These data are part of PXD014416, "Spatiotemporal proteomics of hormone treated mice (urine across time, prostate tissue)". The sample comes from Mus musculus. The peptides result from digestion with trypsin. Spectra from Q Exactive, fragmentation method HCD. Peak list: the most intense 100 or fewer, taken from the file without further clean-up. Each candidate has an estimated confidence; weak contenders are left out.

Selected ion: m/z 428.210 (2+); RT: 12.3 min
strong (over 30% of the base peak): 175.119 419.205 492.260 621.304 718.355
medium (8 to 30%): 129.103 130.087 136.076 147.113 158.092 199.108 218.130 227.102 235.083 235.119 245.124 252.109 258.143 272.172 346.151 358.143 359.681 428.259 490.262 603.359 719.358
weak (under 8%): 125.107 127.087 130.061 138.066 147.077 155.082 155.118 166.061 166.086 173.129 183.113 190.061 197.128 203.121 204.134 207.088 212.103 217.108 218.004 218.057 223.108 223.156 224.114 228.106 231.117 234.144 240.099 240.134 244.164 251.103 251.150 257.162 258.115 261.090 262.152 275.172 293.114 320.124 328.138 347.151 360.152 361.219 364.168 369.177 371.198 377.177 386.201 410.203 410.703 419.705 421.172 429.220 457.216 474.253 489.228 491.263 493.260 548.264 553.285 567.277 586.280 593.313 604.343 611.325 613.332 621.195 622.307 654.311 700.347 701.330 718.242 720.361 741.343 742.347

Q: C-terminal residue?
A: Arginine, R.

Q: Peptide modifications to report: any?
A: Modifications to report: none.

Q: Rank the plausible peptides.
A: HPEMVSR (firm, 99%)

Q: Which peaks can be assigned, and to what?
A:
158.09	y1-NH3
175.12	y1
199.11	PE-CO internal
203.12	MV-CO internal
217.11	b2-H2O
227.10	PE internal
228.11	PE internal 13C
231.12	MV internal
235.12	b2
245.12	y2-NH3
261.09	EM internal
262.15	y2
346.15	b3-H2O
347.15	b3-H2O 13C
358.14	PEM internal
359.68	y6++
361.22	y3
419.21	precursor-H2O++
419.71	precursor-H2O++ 13C
474.25	y4-H2O
492.26	y4
493.26	y4 13C
621.30	y5
622.31	y5 13C
700.35	y6-H2O
701.33	y6-NH3
718.36	y6
719.36	y6 13C
720.36	y6 13C2

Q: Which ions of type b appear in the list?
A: b2.

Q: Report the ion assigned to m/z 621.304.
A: The peak at m/z 621.304 is assigned to y5, which represents the last 5 residues (EMVSR), charge 1+.

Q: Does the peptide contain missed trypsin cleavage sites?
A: It has none.